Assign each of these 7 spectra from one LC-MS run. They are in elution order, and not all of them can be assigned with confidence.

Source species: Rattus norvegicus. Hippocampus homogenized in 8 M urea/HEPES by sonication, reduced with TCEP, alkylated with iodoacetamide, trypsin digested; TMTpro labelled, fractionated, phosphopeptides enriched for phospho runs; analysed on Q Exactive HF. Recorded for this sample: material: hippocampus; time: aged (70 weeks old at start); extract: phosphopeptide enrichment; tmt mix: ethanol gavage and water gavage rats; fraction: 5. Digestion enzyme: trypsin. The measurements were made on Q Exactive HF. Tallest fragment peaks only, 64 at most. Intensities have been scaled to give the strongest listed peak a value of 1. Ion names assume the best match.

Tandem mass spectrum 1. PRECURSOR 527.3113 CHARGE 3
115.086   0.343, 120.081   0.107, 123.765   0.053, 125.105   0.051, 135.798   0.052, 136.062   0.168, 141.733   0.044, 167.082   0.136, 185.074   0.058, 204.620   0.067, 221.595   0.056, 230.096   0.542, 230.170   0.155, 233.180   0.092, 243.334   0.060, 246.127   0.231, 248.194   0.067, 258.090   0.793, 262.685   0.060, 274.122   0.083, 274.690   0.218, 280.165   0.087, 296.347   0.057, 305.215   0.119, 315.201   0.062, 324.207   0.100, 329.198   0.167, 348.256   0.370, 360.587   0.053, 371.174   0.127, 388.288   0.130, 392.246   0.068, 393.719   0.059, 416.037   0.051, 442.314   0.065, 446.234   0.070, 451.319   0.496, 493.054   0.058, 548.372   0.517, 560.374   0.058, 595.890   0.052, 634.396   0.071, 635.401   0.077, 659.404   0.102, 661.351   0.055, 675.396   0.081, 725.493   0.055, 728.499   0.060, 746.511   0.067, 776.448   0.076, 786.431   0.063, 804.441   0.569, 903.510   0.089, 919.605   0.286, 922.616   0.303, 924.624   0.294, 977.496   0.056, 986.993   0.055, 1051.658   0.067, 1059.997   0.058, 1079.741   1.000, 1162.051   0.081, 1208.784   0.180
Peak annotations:
* 451.319 = y1 +K[TMTpro]
* 548.372 = y2 +P
* 274.690 = y2^2
* 392.246 = b1 +[TMTpro]-S
* 675.396 = b4 +LS[Dehydrated]T
* 804.441 = b5 +E
* 903.510 = b6 +V
* 659.404 = y3-18
* 786.431 = b5-18
* 776.448 = a5
* 305.215 = whole tag
Sequence: [TMTpro]-SLS[Dehydrated]TEVEPK[TMTpro]
Estimated confidence: about even, 40%
Lower-ranked matches: [TMTpro]-SLST[Dehydrated]EVEPK[TMTpro] (less likely, 30%); [TMTpro]-SLSTE[Dehydrated]VEPK[TMTpro] (less likely, 15%)

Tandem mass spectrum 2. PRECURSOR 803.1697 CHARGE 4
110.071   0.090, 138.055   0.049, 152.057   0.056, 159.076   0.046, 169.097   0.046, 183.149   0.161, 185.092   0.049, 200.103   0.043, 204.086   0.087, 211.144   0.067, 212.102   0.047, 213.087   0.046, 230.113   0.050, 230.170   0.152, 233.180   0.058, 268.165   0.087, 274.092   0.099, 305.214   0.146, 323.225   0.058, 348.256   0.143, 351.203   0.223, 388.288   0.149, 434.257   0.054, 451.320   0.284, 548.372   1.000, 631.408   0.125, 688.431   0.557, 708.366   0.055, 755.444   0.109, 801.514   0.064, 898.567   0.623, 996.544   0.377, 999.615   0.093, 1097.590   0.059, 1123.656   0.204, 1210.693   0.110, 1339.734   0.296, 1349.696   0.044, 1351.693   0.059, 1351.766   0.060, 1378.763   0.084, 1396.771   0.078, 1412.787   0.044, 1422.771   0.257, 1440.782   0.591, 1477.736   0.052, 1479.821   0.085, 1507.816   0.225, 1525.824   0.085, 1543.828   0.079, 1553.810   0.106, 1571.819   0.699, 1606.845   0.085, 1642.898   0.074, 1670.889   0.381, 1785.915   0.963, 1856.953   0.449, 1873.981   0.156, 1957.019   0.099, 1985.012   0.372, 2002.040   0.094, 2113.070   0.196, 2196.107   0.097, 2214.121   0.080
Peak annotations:
* 451.320 = y1 +K[TMTpro]
* 548.372 = y2 +P
* 996.544 = y6
* 1097.590 = y7 +T
* 434.257 = b1 +[TMTpro]-E
* 1123.656 = b4 +EQK[TMTpro]
* 1210.693 = b5 +S
* 1339.734 = b6 +E
* 1440.782 = b7 +T
* 1571.819 = b8 +M
* 1670.889 = b9 +V
* 1785.915 = b10 +N[Deamidated]
* 1856.953 = b11 +A
* 1985.012 = b12 +Q
* 2113.070 = b13 +Q
* 2214.121 = b14 +T
* 631.408 = y3-98
* 688.431 = y4-98
* 801.514 = y5-98
* 898.567 = y6-98
* 999.615 = y7-98
* 1422.771 = b7-18
* 1553.810 = b8-18
* 2196.107 = b14-18
* 1412.787 = a7
* 1543.828 = a8
* 1642.898 = a9
* 1957.019 = a12
* 183.149 = int. PL-28
* 200.103 = int. AQ
* 211.144 = int. PL
* 212.102 = int. QT-18
* 230.113 = int. QT
* 268.165 = int. PLG
* 305.214 = whole tag
Sequence: [TMTpro]-EEQK[TMTpro]SETMVN[Deamidated]AQQTPLGT[Phospho]PK[TMTpro]
Estimated confidence: highly likely, 85%
Lower-ranked matches: none found

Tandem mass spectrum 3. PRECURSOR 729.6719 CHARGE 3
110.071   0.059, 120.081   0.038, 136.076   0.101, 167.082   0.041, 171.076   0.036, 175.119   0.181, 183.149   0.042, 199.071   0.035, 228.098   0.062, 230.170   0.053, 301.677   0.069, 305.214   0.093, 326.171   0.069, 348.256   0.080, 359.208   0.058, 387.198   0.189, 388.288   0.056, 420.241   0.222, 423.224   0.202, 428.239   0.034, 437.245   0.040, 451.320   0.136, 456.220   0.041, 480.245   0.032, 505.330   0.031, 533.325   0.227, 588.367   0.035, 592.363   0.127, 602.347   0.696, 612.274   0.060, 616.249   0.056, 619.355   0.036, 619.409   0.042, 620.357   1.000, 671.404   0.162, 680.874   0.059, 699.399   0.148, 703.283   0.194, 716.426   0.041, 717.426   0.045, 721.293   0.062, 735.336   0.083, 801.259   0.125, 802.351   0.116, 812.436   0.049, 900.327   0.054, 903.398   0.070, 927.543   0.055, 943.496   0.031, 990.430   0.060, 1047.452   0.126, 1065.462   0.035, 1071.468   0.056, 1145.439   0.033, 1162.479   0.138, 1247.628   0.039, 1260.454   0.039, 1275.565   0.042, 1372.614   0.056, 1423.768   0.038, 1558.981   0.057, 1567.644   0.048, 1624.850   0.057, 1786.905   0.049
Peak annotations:
* 175.119 = y1 +R
* 387.198 = y3 +PD
* 801.259 = y6 +S[Phospho]C[Carbamidomethyl]S
* 900.327 = y7 +V
* 1260.454 = y11
* 1567.644 = y14 +PPL
* 420.241 = b1 +[TMTpro]-D
* 533.325 = b2 +L
* 620.357 = b3 +S
* 927.543 = b6 +PPL
* 456.220 = y4-18
* 616.249 = y5-18
* 703.283 = y6-98
* 802.351 = y7-98
* 903.398 = y8-98
* 990.430 = y9-98
* 1047.452 = y10-98
* 1162.479 = y11-98
* 1275.565 = y12-98
* 1372.614 = y13-98
* 735.336 = y14-98^2
* 602.347 = b3-18
* 699.399 = b4-18
* 505.330 = a2
* 592.363 = a3
* 326.171 = int. PLN[Deamidated]
* 423.224 = int. PPLN[Deamidated]
* 480.245 = int. PPLN[Deamidated]G
* 305.214 = whole tag
Sequence: [TMTpro]-DLSPPLN[Deamidated]GSTVS[Phospho]C[Carbamidomethyl]SPDR
Estimated confidence: highly likely, 90%
Lower-ranked matches: none found

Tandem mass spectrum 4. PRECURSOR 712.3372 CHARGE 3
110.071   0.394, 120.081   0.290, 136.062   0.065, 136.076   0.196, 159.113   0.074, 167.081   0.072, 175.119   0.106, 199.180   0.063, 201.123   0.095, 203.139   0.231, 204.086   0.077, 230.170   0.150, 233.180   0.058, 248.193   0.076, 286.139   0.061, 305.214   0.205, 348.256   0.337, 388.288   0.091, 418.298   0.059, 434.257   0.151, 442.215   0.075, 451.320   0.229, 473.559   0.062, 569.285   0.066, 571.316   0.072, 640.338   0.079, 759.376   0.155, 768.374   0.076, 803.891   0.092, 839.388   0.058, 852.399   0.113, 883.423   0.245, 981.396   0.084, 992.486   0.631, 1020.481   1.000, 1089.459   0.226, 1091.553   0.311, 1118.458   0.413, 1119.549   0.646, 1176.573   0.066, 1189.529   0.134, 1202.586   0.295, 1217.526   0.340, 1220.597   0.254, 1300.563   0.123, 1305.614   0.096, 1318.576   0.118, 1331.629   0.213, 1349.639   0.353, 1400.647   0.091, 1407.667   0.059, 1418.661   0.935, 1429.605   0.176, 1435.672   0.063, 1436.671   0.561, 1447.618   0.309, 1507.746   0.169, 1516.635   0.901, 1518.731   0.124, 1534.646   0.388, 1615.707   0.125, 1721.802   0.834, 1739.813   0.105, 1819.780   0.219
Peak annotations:
* 203.139 = y2 +LA
* 434.257 = b1 +[TMTpro]-E
* 571.316 = b2 +H
* 981.396 = b5 +S[Phospho]NE
* 1118.458 = b6 +H
* 1217.526 = b7 +V
* 1318.576 = b8 +T
* 1447.618 = b9 +E
* 1534.646 = b10 +S
* 1819.780 = b13 +VAD
* 640.338 = b3-98
* 883.423 = b5-98
* 442.215 = b5-98^2
* 1020.481 = b6-98
* 1119.549 = b7-98
* 1220.597 = b8-98
* 1300.563 = b8-18
* 1349.639 = b9-98
* 1429.605 = b9-18
* 1436.671 = b10-98
* 1516.635 = b10-18
* 1615.707 = b11-18
* 768.374 = b11-98^2
* 803.891 = b12-98^2
* 1721.802 = b13-98
* 1189.529 = a7
* 201.123 = int. VT
* 286.139 = int. VAD
* 110.071 = imm. H
* 305.214 = whole tag
Sequence: [TMTpro]-EHS[Phospho]NEHVTESVADLLA
Estimated confidence: almost certain, 99%
Lower-ranked matches: none found

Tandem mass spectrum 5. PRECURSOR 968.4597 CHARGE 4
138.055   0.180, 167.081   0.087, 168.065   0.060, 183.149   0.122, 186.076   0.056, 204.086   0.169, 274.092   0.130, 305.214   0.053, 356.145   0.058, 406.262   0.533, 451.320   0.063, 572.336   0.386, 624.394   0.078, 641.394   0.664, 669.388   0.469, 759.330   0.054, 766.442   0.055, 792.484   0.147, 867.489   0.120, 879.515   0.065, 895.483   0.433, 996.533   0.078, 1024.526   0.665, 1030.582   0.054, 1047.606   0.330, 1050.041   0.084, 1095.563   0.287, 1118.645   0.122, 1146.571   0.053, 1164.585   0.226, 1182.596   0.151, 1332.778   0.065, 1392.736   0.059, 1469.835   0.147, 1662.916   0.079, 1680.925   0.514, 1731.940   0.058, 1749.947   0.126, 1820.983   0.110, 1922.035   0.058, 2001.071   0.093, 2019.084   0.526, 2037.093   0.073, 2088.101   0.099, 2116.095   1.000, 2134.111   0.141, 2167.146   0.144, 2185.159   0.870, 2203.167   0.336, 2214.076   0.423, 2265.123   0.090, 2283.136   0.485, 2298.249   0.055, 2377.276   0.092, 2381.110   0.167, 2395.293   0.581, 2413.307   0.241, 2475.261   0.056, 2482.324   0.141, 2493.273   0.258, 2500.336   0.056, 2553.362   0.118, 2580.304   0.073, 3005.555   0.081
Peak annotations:
* 624.394 = y5
* 792.484 = y7 +PA
* 879.515 = y8 +S
* 1047.606 = y10 +PA
* 1118.645 = y11 +A
* 1332.778 = y13 +TL
* 1469.835 = y14 +H
* 1680.925 = y16 +PN
* 2381.110 = y22
* 406.262 = b1 +[TMTpro]-T
* 1030.582 = y10-17
* 1662.916 = y16-18
* 1749.947 = y17-98
* 1820.983 = y18-98
* 1922.035 = y19-98
* 2019.084 = y20-98
* 2283.136 = y22-98
* 2493.273 = y24-98
* 2580.304 = y25-98
* 572.336 = b3-98
* 669.388 = b4-98
* 766.442 = b5-98
* 895.483 = b6-98
* 1024.526 = b7-98
* 1095.563 = b8-98
* 1182.596 = b9-98
* 1392.736 = b11-98
* 356.145 = int. PEE
* 305.214 = whole tag
Sequence: [TMTpro]-TPS[Phospho]PPEEASPLPS[Phospho]PTAS[Phospho]PNHTLAPASPAPVRPR
Estimated confidence: highly likely, 95%
Lower-ranked matches: none found

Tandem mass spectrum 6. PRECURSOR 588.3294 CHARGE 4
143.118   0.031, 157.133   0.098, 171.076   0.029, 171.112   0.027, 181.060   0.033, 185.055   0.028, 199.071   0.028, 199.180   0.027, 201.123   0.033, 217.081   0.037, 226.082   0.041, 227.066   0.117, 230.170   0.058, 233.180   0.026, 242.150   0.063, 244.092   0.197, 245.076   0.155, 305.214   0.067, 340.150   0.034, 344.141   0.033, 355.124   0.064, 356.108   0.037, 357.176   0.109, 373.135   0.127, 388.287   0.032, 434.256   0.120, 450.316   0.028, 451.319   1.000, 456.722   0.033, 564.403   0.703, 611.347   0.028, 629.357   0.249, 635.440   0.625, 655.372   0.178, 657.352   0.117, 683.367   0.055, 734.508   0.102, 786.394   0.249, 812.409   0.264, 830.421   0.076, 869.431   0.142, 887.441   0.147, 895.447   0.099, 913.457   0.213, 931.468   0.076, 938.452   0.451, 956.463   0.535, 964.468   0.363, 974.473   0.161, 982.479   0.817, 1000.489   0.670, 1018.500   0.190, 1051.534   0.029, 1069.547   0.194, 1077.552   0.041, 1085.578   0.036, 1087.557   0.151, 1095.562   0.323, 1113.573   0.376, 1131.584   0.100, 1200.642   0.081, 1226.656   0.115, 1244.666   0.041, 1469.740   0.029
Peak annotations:
* 451.319 = y1 +K[TMTpro]
* 564.403 = y2 +L
* 635.440 = y3 +A
* 734.508 = y4 +V
* 434.256 = b1 +[TMTpro]-E
* 830.421 = b5
* 931.468 = b6 +T
* 1018.500 = b7 +S
* 1131.584 = b8 +L
* 1244.666 = b9 +I
* 683.367 = b4-18
* 812.409 = b5-18
* 913.457 = b6-18
* 1000.489 = b7-18
* 1113.573 = b8-18
* 1226.656 = b9-18
* 1469.740 = b11-18
* 143.118 = int. VA-28
* 171.076 = int. TS[Dehydrated]
* 171.112 = int. VA
* 201.123 = int. SL
* 217.081 = int. DE-28
* 227.066 = int. DE-18
* 242.150 = int. IQ
* 244.092 = int. QD
* 245.076 = int. DE
* 355.124 = int. QDE-18
* 357.176 = int. IQD
* 373.135 = int. QDE
* 305.214 = whole tag
Sequence: [TMTpro]-ETS[Dehydrated]PETSLIQDEVALK[TMTpro]
Estimated confidence: about even, 50%
Lower-ranked matches: [TMTpro]-ET[Dehydrated]SPETSLIQDEVALK[TMTpro] (about even, 40%)

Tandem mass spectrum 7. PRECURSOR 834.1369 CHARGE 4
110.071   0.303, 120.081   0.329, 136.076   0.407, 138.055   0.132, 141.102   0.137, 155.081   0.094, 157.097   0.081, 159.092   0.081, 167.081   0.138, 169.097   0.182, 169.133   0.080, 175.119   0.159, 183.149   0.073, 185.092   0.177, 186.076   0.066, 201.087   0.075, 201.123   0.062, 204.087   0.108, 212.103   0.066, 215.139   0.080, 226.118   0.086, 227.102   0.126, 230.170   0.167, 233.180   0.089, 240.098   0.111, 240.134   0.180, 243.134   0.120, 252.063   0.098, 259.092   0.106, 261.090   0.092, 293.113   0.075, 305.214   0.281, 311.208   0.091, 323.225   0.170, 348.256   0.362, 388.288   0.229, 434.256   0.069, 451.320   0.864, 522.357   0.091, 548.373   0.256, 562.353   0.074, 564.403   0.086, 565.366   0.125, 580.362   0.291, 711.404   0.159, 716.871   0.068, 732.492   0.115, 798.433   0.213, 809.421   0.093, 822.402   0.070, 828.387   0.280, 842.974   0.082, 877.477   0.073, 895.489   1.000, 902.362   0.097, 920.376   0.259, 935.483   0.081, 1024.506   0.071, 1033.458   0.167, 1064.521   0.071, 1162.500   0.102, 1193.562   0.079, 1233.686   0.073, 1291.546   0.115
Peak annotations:
* 451.320 = y1 +K[TMTpro]
* 580.362 = y2 +E
* 711.404 = y3 +M
* 798.433 = y4 +S
* 895.489 = y5 +P
* 1233.686 = y9
* 920.376 = b5
* 1033.458 = b6 +L
* 1162.500 = b7 +E
* 1291.546 = b8 +E
* 562.353 = y2-18
* 877.477 = y5-18
* 822.402 = b5-98
* 902.362 = b5-18
* 935.483 = b6-98
* 1064.521 = b7-98
* 1193.562 = b8-98
* 141.102 = int. PA-28
* 157.097 = int. PS-28
* 167.081 = int. PS-18
* 169.097 = int. PA
* 185.092 = int. PS
* 215.139 = int. EL-28
* 226.118 = int. QP
* 240.134 = int. PAA
* 243.134 = int. EL
* 259.092 = int. EE
* 261.090 = int. EM
* 293.113 = int. EY
* 136.076 = imm. Y
* 305.214 = whole tag
Sequence: [TMTpro]-SMT[Phospho]SELEEMEYEQQPAAVPSMEK[TMTpro] selected as M+1
Estimated confidence: about even, 55%
Lower-ranked matches: [TMTpro]-SMTS[Phospho]ELEEMEYEQQPAAVPSMEK[TMTpro] selected as M+1 (less likely, 20%); [TMTpro]-S[Phospho]MTSELEEMEYEQQPAAVPSMEK[TMTpro] selected as M+1 (less likely, 15%)